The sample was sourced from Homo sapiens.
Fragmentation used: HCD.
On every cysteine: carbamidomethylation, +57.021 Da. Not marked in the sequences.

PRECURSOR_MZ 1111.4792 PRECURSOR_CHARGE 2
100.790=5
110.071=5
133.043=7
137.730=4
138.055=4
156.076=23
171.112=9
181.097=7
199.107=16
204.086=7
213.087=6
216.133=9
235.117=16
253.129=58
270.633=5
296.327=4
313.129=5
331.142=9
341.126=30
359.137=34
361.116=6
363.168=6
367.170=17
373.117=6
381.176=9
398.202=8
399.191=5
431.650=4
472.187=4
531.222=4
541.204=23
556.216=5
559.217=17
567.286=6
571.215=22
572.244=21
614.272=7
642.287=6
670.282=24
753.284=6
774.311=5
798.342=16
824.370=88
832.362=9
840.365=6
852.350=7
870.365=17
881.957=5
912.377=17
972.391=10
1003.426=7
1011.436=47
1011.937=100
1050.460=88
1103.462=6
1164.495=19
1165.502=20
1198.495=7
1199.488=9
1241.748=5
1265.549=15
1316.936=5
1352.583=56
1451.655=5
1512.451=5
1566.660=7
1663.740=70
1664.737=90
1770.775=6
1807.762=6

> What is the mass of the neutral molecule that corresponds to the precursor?
The m/z less the proton mass (1.00728), all multiplied by 2, is 2220.944 Da.

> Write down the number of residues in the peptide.
Length: 20 residues.

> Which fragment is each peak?
y(1) at 156.076, y(2) at 253.129, y(3) at 367.170, y(5) at 567.286, y(7) at 824.370, y(9) at 1050.460, y(10) at 1164.495, y(11) at 1265.549, y(12) at 1352.583, y(13) at 1451.655, y(14) at 1566.660, y(15) at 1663.740, y(15)^2 at 832.362, y(16)^2 at 912.377, y(18)^2 at 1011.436, b(4) at 399.191, b(5) at 559.217, b(8) at 870.365, y(2)-18 at 235.117, b(4)-18 at 381.176, b(5)-18 at 541.204, b(7)-18 at 753.284, b(8)-18 at 852.350, a(5) at 531.222, internal PT-28 at 171.112, internal PT-18 at 181.097, internal PT at 199.107, internal PD at 213.087, internal PTC-18 at 341.126, internal PTC at 359.137, internal CPD at 373.117, internal CPDV at 472.187, internal PTCPD at 571.215, internal PCSLN at 572.244, internal PDVSTN at 614.272, internal PTCPDV at 670.282, Imm-H at 110.071, Imm-C(cam) at 133.043, y(18)^2 iso1 at 1011.937, y(10) iso1 at 1165.502, y(15) iso1 at 1664.737

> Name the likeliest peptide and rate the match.
EAPTCPDVSTNPEPCSLNPH, probability 0.99

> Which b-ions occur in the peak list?
b4, b5 and b8.

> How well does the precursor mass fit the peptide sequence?
Against the calculated m/z of 1111.4781, the error is +1.0 ppm.